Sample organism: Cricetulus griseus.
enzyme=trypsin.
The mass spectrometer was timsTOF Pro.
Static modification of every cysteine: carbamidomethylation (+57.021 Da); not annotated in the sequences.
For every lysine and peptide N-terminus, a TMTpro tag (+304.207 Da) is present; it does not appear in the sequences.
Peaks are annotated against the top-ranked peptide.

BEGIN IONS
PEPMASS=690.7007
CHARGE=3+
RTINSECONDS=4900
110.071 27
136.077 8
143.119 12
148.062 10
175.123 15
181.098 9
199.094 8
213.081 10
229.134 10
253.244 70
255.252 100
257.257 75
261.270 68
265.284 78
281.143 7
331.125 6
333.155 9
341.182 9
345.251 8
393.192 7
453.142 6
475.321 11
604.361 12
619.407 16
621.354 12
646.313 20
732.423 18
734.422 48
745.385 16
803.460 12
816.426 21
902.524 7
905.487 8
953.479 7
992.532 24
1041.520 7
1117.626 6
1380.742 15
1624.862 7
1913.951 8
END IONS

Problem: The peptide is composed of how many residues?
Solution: Residues: 17.

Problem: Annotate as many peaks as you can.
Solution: 646.313 [y6]; 745.385 [y7]; 816.426 [y8]; 953.479 [y9]; 475.321 [b2]; 604.361 [b3]; 732.423 [b4]; 803.460 [b5]; 902.524 [b6]; 1117.626 [b8]; 1624.862 [b13]; 229.134 [y2-NH3]; 110.071 [immonium H]

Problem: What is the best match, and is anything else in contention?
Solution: GIEQAVQSHAVAEEAAR (very high, 99%)